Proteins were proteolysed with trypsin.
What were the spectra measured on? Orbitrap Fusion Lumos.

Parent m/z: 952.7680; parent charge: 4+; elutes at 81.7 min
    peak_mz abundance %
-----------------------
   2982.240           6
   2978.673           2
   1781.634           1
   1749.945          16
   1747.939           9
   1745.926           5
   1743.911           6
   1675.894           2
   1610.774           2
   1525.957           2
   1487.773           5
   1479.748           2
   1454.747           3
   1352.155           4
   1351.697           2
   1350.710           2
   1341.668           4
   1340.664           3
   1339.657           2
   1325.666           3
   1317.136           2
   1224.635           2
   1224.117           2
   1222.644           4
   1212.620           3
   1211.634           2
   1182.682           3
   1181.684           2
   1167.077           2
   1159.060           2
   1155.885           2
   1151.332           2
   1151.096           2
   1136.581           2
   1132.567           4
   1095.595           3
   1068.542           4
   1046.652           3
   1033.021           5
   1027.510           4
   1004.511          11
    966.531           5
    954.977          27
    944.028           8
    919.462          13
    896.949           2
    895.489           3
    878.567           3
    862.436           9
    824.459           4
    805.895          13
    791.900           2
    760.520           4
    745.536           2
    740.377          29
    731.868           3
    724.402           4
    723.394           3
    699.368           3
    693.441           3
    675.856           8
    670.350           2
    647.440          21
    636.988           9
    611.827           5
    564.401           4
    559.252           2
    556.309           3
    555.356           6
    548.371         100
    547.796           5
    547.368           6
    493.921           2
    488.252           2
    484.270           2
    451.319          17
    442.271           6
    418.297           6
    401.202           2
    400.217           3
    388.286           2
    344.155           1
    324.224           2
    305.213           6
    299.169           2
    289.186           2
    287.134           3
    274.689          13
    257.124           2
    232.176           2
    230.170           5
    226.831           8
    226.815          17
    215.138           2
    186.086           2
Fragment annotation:
  548.371 y2
  740.377 b11 2+
  954.977 b15 2+
  647.440 y3
  451.319 y1
  805.895 b12 2+
  919.462 b14 2+
  274.689 y2 2+
  1004.511 b16 2+
  862.436 b13 2+
  675.856 b10 2+
  555.356 b2
  305.213 tag ion
  442.271 b1
  547.796 b8 2+
  966.531 b7
  611.827 b9 2+
  1033.021 b17 2+
  760.520 y4
  824.459 b5
  1222.644 b9
  1132.567 b19 2+
  1068.542 b18 2+
  400.217 internal-AQSL
  895.489 b6
  287.134 internal-AQS
  1046.652 y7
  731.868 b11-NH3 2+
  215.138 internal-LT
  1167.077 b20-H2O 2+
  299.169 internal-LNA
  1224.117 b21-NH3 2+
  1610.774 b12
  186.086 internal-NA
  257.124 internal-QQ
  1479.748 b11
  1350.710 b10
  324.224 y3 2+
  344.155 internal-GAQS
Proposed peptides:
1. (+304.21)-HIGPDAAQQQEMLNAVGAQSLNALTGQIVPK(+304.21): 0.99
PTMs: a TMTpro tag on the N-terminus and a TMTpro tag on K31
Calculated mass: 3807.0598 Da
Precursor mass error: -4.4 ppm
Explained intensity: 63%
Backbone bonds with an ion: 22 of 30
Measured neutral mass: 3807.043 Da
Residues whose order the peaks leave open: G3-D5, S20-L24, T25-Q27